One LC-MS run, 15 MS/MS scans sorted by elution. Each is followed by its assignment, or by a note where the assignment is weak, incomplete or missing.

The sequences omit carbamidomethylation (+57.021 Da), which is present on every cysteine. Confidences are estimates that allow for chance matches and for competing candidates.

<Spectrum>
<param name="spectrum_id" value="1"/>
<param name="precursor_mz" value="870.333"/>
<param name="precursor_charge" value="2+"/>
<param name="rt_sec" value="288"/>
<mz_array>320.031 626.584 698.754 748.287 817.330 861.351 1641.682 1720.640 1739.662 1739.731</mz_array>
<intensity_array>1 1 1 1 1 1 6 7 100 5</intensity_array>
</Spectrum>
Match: unassigned

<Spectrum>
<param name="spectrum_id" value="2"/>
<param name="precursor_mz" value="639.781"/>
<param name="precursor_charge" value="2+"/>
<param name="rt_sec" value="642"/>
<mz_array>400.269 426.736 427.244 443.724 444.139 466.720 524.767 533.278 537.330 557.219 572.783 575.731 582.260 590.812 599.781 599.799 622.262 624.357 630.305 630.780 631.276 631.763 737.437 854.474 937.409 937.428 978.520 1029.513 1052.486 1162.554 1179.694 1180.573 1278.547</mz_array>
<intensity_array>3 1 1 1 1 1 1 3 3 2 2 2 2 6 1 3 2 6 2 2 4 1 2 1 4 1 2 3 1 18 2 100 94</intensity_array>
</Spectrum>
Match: DSGS(ph)DLSHRPK - possible; DS(ph)GSDLSHRPK - possible
These differ only in where the modification sits.
Ion assignments (top candidate): 400.269 y3+, 426.736 y7++, 444.139 b5-H3PO4+, 533.278 y10-H3PO4++, 537.330 y4+, 557.219 b6-H3PO4+, 582.260 y10++, 624.357 y5+, 630.780 prec-H2O++, 631.276 prec-NH3++, 737.437 y6+, 937.409 b9-H3PO4+, 978.520 y9-H3PO4+, 1278.547 prec+

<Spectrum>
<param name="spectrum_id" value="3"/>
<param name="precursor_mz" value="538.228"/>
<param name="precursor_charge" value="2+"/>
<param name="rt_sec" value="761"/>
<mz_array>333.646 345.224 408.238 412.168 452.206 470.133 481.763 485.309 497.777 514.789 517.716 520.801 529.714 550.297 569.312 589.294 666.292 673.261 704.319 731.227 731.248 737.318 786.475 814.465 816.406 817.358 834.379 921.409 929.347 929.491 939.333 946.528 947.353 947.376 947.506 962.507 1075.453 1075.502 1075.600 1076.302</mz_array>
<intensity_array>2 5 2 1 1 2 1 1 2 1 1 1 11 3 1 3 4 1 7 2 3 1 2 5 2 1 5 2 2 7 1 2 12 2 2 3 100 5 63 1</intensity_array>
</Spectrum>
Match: KY(ph)DEDLGR - confident
Elemental formula: C42H67N12O19P
Theoretical neutral mass: 1074.4383 Da
Intensity explained: 53%
Ion assignments: 345.224 y3+, 470.133 b3-NH3+, 529.714 prec-NH3++, 589.294 y5+, 704.319 y6+, 731.227 b5+, 929.347 y7-H2O+, 947.353 y7+, 1075.453 prec+

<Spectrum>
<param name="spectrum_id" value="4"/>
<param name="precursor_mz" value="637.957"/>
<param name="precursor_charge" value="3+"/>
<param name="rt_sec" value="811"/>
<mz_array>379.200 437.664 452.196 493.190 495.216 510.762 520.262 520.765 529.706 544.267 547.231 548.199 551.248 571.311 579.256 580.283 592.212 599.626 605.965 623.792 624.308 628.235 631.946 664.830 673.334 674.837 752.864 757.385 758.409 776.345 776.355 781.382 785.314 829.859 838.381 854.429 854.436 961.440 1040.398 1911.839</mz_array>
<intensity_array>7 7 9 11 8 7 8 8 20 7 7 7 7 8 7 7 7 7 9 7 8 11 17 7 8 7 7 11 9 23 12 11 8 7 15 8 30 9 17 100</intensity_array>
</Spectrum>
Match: RPDHSGGS(ph)PSPPTSEPAR - possible; RPDHS(ph)GGSPSPPTSEPAR - unlikely; RPDHSGGSPS(ph)PPTSEPAR - unlikely
These differ only in where the modification sits.
Ion assignments (top candidate): 379.200 y7++, 437.664 b8++, 510.762 y10-H2O++, 529.706 b10++, 631.946 prec-H2O+++, 757.385 y7+, 776.345 b8-H3PO4+, 785.314 b15++, 854.436 y8+, 1040.398 b10-H2O+, 1911.839 prec+

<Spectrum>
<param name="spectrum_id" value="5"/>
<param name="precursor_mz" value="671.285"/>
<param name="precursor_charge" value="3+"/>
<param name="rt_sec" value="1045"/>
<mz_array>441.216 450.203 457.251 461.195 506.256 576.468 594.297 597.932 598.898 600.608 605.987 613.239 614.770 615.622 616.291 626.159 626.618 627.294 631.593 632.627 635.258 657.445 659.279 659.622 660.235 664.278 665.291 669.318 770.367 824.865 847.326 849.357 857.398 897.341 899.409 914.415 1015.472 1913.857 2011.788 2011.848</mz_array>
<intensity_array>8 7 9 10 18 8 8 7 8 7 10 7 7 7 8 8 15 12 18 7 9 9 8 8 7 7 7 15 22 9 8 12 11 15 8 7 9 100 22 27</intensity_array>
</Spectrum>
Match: S(ph)PVGKS(ph)PPSTGSTYGSSQK - likely; S(ph)PVGKSPPS(ph)TGSTYGSSQK - unlikely
These differ only in where the modification sits.
Ion assignments (top candidate): 450.203 b9-H3PO4++, 506.256 y5+, 669.318 y6+, 770.367 y7+, 824.865 y16++, 857.398 y8+, 899.409 b9-H3PO4+, 914.415 y9+, 1015.472 y10+, 2011.848 prec+

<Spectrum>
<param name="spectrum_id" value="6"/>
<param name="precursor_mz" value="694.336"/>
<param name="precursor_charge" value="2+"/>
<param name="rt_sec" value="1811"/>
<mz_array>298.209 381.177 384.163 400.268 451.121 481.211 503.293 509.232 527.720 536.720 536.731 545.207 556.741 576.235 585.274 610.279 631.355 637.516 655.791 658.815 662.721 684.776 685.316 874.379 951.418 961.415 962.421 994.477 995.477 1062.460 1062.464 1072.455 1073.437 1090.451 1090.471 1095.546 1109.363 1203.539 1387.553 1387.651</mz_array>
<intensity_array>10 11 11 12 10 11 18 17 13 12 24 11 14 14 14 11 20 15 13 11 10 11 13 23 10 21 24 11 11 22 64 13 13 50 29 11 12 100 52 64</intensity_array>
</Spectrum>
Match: ALIESY(ph)QNLTR - confident
Elemental formula: C57H95N16O22P
Theoretical neutral mass: 1386.6544 Da
Intensity explained: 48%
Ion assignments: 298.209 b3+, 481.211 y7++, 503.293 y4+, 536.731 y8-H2O++, 631.355 y5+, 658.815 y10++, 874.379 y6+, 961.415 y7+, 962.421 y7+ 13C, 1072.455 y8-H2O+, 1073.437 y8-NH3+, 1090.451 y8+, 1203.539 y9+, 1387.651 prec+

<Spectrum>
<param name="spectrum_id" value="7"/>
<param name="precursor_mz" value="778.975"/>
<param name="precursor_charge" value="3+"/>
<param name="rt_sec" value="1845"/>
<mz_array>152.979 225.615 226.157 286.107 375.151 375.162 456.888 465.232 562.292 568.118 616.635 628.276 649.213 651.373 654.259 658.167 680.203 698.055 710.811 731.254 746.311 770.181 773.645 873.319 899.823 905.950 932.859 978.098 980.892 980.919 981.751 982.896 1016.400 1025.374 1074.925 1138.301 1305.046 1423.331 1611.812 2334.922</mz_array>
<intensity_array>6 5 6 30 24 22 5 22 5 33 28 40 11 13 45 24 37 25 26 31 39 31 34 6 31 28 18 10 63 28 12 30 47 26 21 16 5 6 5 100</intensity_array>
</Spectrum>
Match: TSDAPY(ph)DSADDWSEHISSSGK - possible
Ion assignments: 286.107 b3-H2O+, 375.151 b4+, 465.232 y5+, 746.311 prec-H3PO4+++, 980.892 y17++, 1016.400 y18++

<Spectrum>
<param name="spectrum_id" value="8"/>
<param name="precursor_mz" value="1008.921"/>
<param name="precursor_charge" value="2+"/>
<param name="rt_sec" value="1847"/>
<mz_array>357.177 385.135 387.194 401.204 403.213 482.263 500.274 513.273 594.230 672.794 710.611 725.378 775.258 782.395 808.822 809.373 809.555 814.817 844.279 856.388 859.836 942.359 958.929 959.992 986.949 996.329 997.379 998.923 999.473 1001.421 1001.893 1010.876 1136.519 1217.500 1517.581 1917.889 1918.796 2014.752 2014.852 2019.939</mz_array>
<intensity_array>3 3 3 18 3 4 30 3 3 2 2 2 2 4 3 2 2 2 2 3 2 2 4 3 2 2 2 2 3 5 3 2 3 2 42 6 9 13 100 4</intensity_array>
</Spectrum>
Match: SAELVPQGEDDSEY(ph)LER - possible; SAELVPQGEDDS(ph)EYLER - unlikely
These differ only in where the modification sits.
Ion assignments (top candidate): 401.204 b4+, 482.263 b5-H2O+, 500.274 b5+, 725.378 b7+, 782.395 b8+, 808.822 y13++, 1517.581 y12+

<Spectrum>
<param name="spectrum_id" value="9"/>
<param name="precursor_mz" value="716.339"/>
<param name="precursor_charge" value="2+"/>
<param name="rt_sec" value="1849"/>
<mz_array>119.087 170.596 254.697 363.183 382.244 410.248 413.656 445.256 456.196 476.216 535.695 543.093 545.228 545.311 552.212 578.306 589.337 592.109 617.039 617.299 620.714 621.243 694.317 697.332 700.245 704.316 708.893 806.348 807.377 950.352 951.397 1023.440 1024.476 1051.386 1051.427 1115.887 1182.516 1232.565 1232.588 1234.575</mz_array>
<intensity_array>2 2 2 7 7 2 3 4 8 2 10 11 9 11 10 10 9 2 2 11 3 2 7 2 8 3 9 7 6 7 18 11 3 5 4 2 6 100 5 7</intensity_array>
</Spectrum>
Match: AQPLAY(ph)YEAAVR - likely; AQPLAYY(ph)EAAVR - unlikely
These differ only in where the modification sits.
Ion assignments (top candidate): 382.244 a4+, 410.248 b4+, 545.311 y5+, 951.397 y7+, 1232.565 y10+

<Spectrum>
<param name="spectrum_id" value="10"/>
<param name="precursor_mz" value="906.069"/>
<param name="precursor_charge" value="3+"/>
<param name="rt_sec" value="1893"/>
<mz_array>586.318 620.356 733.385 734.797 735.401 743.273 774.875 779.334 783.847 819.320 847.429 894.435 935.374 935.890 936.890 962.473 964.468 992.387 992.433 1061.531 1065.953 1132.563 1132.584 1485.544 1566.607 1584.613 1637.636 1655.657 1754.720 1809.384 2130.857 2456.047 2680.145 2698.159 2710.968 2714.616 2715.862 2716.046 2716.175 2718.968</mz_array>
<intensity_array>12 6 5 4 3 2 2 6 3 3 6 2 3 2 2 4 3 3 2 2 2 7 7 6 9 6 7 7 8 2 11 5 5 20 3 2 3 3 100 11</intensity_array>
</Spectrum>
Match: SSAEDRS(ph)PENTGSSVAVDNFPQVDK - unlikely; SSAEDRSPENTGS(ph)SVAVDNFPQVDK - unlikely; SSAEDRSPENT(ph)GSSVAVDNFPQVDK - unlikely; S(ph)SAEDRSPENTGSSVAVDNFPQVDK - unlikely
These differ only in where the modification sits.
Ion assignments (top candidate): 586.318 y5+, 733.385 y6+, 743.273 b14++, 779.334 b16-H3PO4++, 819.320 b16-H2O++, 847.429 y7+, 935.374 b18++, 962.473 y8+, 992.387 b19++, 1061.531 y9+, 1132.563 y10+, 1485.544 b14+, 1566.607 b15-H2O+, 1584.613 b15+, 1637.636 b16-H2O+, 1655.657 b16+, 1754.720 b17+, 2130.857 b20+, 2716.175 prec+

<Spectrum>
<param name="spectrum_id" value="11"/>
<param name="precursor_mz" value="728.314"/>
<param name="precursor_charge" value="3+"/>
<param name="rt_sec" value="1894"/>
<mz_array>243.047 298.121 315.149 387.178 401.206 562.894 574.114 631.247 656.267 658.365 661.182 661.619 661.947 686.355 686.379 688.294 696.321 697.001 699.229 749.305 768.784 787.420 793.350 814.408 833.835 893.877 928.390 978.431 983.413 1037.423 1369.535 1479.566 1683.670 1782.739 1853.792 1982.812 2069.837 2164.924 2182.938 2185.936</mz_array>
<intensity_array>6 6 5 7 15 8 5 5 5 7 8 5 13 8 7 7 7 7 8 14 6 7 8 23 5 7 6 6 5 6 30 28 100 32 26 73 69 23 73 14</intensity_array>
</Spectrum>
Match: LSEAVWQPEEHY(ph)SSSPEK - possible; LSEAVWQPEEHYSSS(ph)PEK - unlikely; LSEAVWQPEEHYS(ph)SSPEK - unlikely; LSEAVWQPEEHYSS(ph)SPEK - unlikely
These differ only in where the modification sits.
Ion assignments (top candidate): 315.149 internal WQ, 401.206 b4+, 686.355 b6+, 749.305 y12++, 814.408 b7+, 833.835 y13-NH3++, 983.413 y16-NH3++, 1369.535 y11+, 1479.566 y12-H2O+, 1683.670 y13+, 1782.739 y14+, 1853.792 y15+, 1982.812 y16+, 2069.837 y17+, 2182.938 prec+

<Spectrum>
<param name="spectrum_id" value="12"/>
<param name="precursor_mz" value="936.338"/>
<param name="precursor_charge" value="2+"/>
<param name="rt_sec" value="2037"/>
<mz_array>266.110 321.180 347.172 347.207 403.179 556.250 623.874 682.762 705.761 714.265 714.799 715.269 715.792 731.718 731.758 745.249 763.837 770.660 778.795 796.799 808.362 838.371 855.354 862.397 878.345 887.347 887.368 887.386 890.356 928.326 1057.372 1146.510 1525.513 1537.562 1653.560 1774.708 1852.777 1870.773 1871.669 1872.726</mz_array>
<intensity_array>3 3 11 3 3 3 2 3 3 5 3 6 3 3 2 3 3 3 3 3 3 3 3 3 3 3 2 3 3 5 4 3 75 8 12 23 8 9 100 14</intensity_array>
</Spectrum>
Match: FAQPGS(ph)FEY(ph)EYAM(ox)R - probable; FAQPGS(ph)FEYEY(ph)AM(ox)R - unlikely
These differ only in where the modification sits.
Elemental formula: C78H108N18O30P2S
Theoretical neutral mass: 1870.6675 Da
Intensity explained: 61%
Ion assignments (top candidate): 347.172 b3+, 556.250 y4+, 714.265 y11-H3PO4++, 887.347 prec-H3PO4++, 928.326 y6+, 1057.372 y7+, 1525.513 y11+, 1653.560 y12+, 1871.669 prec+

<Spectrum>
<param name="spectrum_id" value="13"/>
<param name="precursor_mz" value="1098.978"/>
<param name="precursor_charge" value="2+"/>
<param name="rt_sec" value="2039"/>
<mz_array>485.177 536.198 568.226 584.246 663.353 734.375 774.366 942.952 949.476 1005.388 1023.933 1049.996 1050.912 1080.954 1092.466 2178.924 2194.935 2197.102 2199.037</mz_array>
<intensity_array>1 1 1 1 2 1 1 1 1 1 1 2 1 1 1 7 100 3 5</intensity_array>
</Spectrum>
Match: GLAY(ph)VEYENESQASQAVMK - probable
Elemental formula: C91H142N23O36PS
Theoretical neutral mass: 2195.9446 Da
Intensity explained: 8%
Ion assignments: 485.177 b4+, 584.246 b5+, 663.353 y6+, 734.375 y7+, 949.476 y9+, 1005.388 b8+, 1049.996 prec-H3PO4++

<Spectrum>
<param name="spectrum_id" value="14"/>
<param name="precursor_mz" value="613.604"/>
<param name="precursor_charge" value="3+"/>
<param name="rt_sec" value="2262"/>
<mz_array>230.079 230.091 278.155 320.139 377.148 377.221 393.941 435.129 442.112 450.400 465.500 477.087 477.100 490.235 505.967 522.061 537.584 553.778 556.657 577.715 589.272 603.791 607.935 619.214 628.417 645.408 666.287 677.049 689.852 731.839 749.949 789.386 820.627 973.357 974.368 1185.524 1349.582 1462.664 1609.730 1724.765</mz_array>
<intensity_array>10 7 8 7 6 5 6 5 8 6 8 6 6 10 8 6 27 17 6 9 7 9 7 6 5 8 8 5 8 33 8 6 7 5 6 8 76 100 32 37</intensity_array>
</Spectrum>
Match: GGDFLY(ph)SDREIEVMK - confident
Elemental formula: C77H120N19O29PS
Theoretical neutral mass: 1837.7958 Da
Intensity explained: 64%
Ion assignments: 230.079 b3+, 278.155 y2+, 377.148 b4+, 377.221 y3+, 490.235 b5+, 553.778 y9++, 607.935 prec-NH3+++, 619.214 internal DFLY(ph), 666.287 y10-H2O++, 731.839 y11++, 1349.582 y10+, 1462.664 y11+, 1609.730 y12+, 1724.765 y13+

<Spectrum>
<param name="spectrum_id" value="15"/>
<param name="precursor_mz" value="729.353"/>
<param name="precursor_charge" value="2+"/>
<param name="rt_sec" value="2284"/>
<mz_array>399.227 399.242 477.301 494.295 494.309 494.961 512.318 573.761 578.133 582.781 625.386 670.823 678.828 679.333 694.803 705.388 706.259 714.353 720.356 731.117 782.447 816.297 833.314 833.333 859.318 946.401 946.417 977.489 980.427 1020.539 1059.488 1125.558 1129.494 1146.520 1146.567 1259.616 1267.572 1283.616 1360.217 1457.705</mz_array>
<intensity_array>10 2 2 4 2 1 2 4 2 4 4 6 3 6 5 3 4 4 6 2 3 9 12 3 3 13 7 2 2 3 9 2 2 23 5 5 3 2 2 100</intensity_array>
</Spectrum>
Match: TPISLLQEY(ph)GTR - confident
Elemental formula: C61H101N16O23P
Theoretical neutral mass: 1456.6963 Da
Intensity explained: 72%
Ion assignments: 399.227 b4+, 494.295 b5-H2O+, 573.761 y9++, 625.386 b6+, 678.828 y11++, 720.356 prec-H2O++, 816.297 y6-NH3+, 833.314 y6+, 946.401 y7+, 1059.488 y8+, 1129.494 y9-NH3+, 1146.520 y9+, 1259.616 y10+, 1283.616 b11+, 1457.705 prec+

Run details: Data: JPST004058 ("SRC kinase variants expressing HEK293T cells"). In terms of species, the sample is from Homo sapiens. The sample: strain: HEK293T; material: cell lysate; extract: TiO2 phosphopeptide enrichment. Protease used: trypsin.